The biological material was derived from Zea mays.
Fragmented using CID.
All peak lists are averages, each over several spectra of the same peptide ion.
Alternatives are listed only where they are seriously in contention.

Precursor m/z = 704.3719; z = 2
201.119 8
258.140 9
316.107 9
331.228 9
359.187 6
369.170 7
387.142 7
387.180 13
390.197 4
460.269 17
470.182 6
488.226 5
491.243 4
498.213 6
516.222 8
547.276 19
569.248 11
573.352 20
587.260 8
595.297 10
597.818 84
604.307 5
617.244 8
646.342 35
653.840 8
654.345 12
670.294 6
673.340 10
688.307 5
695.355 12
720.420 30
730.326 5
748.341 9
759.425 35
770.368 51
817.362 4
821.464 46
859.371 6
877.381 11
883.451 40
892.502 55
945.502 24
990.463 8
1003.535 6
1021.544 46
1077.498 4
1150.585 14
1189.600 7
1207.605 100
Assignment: TVGEEATFLEIAK
Certainty: almost certain, 99%
Elemental formula: C63H102N14O22
Calculated mass: 1406.7293 Da
Explained intensity: 60%
Cleavages seen: 10 of 12
What each peak is:
| m/z | ion |
|---|---|
| 331.228 | y3 |
| 460.269 | y4 |
| 573.352 | y5 |
| 720.420 | y6 |
| 821.464 | y7 |
| 892.502 | y8 |
| 1021.544 | y9 |
| 1150.585 | y10 |
| 1207.605 | y11 |
| 604.307 | y11(2+) |
| 653.840 | y12(2+) |
| 201.119 | b2 |
| 258.140 | b3 |
| 387.180 | b4 |
| 516.222 | b5 |
| 587.260 | b6 |
| 688.307 | b7 |
| 1077.498 | b10 |
| 1003.535 | y9-H2O |
| 1189.600 | y11-H2O |
| 595.297 | y11-H2O(2+) |
| 369.170 | b4-H2O |
| 498.213 | b5-H2O |
| 569.248 | b6-H2O |
| 670.294 | b7-H2O |
| 817.362 | b8-H2O |
| 359.187 | a4 |
| 488.226 | a5 |
| 695.355 | p-H2O(2+) |
| 316.107 | int. GEE |
| 387.142 | int. GEEA |
| 390.197 | int. FLE |
| 491.243 | int. TFLE |
| 654.345 | y12(2+) isotope |